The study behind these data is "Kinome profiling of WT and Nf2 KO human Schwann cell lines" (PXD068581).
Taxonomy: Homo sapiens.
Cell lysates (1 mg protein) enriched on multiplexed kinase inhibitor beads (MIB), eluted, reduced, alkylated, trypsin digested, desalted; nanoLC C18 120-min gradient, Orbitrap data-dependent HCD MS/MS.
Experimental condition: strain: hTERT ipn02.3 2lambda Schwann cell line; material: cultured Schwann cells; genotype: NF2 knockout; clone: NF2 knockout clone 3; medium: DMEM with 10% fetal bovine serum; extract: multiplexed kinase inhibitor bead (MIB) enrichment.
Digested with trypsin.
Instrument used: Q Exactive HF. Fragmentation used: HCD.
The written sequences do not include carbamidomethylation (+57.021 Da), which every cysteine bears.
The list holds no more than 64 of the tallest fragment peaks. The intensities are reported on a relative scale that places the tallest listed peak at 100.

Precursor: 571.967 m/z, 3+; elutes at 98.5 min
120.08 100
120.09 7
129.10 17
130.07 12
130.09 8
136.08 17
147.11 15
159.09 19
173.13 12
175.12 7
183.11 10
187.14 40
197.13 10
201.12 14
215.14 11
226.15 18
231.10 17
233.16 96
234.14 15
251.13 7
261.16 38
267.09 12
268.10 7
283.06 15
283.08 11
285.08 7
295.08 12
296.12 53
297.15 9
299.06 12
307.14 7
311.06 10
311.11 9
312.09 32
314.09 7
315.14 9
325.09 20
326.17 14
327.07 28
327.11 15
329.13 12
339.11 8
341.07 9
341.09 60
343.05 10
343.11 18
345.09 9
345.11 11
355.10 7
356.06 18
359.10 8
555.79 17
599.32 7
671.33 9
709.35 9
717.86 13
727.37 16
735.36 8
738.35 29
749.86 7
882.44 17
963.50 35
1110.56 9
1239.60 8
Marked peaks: y1 +K = 147.11 | y2 +S = 234.14 | y6 = 738.35 | y8 +PK = 963.50 | y9 +F = 1110.56 | y9++ = 555.79 | y10 +E = 1239.60 | y12++ +IT = 727.37 | b2 +LF = 261.16 | y1-H2O = 129.10 | y1-NH3 = 130.09 | a2 = 233.16 | int. PKPEF = 599.32 | Imm-F = 120.08
Suggested sequence: LFITEFPKPEFMSK 0.99
PTMs: none
Theoretical neutral mass: 1712.8848 Da
Share of listed intensity explained: 36%
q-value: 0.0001
Organism: Homo sapiens
Stretches of unproven order: L1-F2, I3-T4, P7-K8, P9-M12